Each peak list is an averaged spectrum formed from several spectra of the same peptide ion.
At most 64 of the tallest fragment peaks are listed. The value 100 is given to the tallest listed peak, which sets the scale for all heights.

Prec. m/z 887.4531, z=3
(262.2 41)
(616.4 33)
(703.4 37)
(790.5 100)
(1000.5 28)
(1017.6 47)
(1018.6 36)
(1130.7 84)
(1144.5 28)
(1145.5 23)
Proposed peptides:
1. SVSPGMSTDALNQEILQVSSQLLDK, probability 90%
Modified residues: none | Molecular formula: C112H190N30O42S | Calculated mass: 2659.3375 Da | Share of listed intensity explained: 89% | From protein: Miniconductance mechanosensitive channel MscM (mscM, P39285) | Position in protein: 96-120 | Protein's organism: Escherichia coli | Residues the ladder does not order: S1-I15, Q17-V18, Q21-L23, D24-K25
What each peak is: y2 = 262.2, y5 = 616.4, y6 = 703.4, y7 = 790.5, y9-17 = 1000.5, y9 = 1017.6, y9 13C = 1018.6, y10 = 1130.7

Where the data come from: Material from Escherichia coli was analysed. Precursor fragmentation: HCD. Low-resolution MS/MS; allow 0.5 m/z on fragment masses.